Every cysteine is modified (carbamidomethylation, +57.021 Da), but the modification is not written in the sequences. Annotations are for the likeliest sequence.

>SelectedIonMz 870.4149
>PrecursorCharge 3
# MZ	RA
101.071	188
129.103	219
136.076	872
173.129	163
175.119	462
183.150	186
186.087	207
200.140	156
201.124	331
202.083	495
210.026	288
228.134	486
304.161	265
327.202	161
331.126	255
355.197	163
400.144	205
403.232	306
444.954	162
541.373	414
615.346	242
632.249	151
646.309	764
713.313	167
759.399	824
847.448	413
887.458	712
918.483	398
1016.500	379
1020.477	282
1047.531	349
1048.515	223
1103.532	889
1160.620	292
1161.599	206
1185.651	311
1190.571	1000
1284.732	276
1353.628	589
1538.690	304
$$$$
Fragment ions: y1 +R 175.119, y2 +E 304.161, y3 +V 403.232, y5 +NE 646.309, y6 +L 759.399, y7 +Q 887.458, y8 +E 1016.500, y9 +S 1103.532, y10 +S 1190.571, y11 +Y 1353.628, y13 +GQ 1538.690, b2 +SN 202.083, b3 +E 331.126, b6 +SVD 632.249, b4-18 400.144, b7-18 713.313, int(GQ) 186.087, int(LN-28) 200.140, int(LN) 228.134, int(VLN) 327.202, imm. Q 101.071, imm. Y 136.076
Putative peptide: SNESVDVLNLGQYSSEQLNEVER - 99%
Chemical formula: C108H173N31O44
Precursor error: -0.9 ppm
From protein: Flagellum targeting protein kharon1 (Tb10.6k15.1500, Q38A80)
Position in protein: 226-248
Measured neutral mass: 2608.223 Da

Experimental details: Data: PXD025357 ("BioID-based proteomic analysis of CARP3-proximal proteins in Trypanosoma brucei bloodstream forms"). Sample from Trypanosoma brucei. The sample: material: cells; time: bloodstream form. Digestion: trypsin. The peptides were measured on Q Exactive. Fragment m/z values are singly charged equivalents where a charge could be assigned, and as recorded otherwise.